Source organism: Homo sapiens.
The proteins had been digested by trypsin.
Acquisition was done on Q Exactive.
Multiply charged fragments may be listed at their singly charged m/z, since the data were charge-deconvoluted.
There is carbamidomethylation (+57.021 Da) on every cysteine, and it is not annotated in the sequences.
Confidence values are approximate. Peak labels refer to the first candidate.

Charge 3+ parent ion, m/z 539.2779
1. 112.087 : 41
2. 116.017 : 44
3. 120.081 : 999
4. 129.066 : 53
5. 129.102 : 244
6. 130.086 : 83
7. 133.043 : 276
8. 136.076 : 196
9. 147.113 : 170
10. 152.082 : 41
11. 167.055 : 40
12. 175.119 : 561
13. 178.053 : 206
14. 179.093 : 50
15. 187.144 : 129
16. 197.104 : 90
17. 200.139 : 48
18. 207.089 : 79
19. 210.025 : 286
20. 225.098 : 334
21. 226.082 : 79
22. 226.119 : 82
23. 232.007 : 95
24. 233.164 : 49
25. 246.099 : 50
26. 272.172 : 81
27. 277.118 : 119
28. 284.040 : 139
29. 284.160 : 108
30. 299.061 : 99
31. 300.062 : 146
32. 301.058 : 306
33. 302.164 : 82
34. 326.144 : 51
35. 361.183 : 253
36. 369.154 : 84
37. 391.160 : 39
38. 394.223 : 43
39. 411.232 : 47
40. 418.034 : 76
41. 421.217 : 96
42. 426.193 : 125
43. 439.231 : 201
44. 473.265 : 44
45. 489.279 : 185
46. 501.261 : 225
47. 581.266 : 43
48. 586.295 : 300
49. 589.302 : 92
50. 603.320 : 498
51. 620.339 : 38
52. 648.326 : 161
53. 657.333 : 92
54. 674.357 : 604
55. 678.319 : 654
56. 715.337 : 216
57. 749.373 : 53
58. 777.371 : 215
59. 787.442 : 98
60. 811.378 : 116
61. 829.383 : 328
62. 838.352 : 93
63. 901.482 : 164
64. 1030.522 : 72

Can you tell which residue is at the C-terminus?
Arginine, R.

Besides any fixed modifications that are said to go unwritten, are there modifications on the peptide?
Modifications to report: none.

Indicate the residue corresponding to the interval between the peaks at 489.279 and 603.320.
It works out to 114.041, which fits asparagine (N) (residue mass 114.043).

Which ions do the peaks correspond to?
y1 +R = 175.119; y3 +AD = 361.183; y4 +K = 489.279; y5 +N = 603.320; y5++ = 302.164; y6 +A = 674.357; y7 +L = 787.442; y7++ = 394.223; y8 +N = 901.482; y9 +E = 1030.522; y10++ +F = 589.302; b2 +HS = 225.098; b3 +T = 326.144; b4 +I = 439.231; b5 +F = 586.295; b6 +E = 715.337; b7 +N = 829.383; y6-NH3 = 657.333; b2-H2O = 207.089; b4-H2O = 421.217; b7-H2O = 811.378; a2 = 197.104; a4 = 411.232; internal-KA = 200.139; internal-FE = 277.118; internal-FEN = 391.160; imm(R-NH3) = 112.087; imm(F) = 120.081

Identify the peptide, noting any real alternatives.
HSTIFENLANKADR [99%]

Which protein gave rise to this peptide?
Serotransferrin (TF, P02787), residues 226 to 239.